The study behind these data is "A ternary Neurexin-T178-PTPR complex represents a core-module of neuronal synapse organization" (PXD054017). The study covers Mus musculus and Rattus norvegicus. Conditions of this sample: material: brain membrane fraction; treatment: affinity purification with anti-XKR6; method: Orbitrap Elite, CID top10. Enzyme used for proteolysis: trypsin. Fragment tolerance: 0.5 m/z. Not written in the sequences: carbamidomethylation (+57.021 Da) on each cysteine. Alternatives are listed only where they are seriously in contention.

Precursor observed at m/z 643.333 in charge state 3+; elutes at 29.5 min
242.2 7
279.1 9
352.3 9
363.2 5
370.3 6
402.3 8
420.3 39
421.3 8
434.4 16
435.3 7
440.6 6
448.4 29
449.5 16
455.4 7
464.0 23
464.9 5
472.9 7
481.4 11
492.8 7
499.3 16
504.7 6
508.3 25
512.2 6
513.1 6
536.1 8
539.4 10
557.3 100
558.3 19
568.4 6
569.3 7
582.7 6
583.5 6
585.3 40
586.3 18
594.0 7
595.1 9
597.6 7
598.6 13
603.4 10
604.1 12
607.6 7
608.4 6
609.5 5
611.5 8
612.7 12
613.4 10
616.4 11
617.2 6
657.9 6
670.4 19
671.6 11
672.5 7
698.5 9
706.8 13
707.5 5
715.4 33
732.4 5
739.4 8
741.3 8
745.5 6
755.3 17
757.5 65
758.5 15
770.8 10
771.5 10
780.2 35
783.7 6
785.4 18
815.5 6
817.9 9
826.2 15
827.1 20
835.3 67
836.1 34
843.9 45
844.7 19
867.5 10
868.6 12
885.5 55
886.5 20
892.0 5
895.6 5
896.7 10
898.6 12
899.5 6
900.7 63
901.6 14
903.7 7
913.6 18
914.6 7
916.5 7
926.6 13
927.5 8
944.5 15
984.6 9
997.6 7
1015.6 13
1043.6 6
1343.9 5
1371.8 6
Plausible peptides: {"KLQESTQT[Formyl]VQSLHGSTR": 0.80}
Neutral mass: 1926.977 Da
Ions assigned: {"557.3": "y(5)+", "757.5": "y(7)+", "900.7": "y(16)++", "885.5": "y(8)+", "843.9": "y(15)++", "585.3": "b(16)+++", "420.3": "y(4)+", "780.2": "y(14)++", "715.4": "y(13)++", "448.4": "y(12)+++", "464.0": "b(8)-H2O++", "886.5": "y(8)+ isotope", "827.1": "b(15)++", "558.3": "y(5)+ isotope", "670.4": "y(6)+", "434.4": "y(8)-H2O++", "499.3": "b(4)+", "758.5": "y(7)+ isotope", "944.5": "b(8)+", "481.4": "b(4)-H2O+", "671.6": "y(6)+ isotope", "539.4": "y(5)-H2O+", "867.5": "y(8)-H2O+", "817.9": "b(15)-H2O++", "352.3": "b(3)-H2O+", "984.6": "y(9)+", "402.3": "y(4)-H2O+", "421.3": "y(4)+ isotope", "739.4": "y(7)-H2O+", "492.8": "y(9)++", "472.9": "b(8)++", "242.2": "b(2)+", "569.3": "b(5)-NH3+", "1043.6": "b(9)+", "1371.8": "b(12)+", "815.5": "b(7)+", "568.4": "b(5)-H2O+", "370.3": "b(3)+", "363.2": "y(3)+"}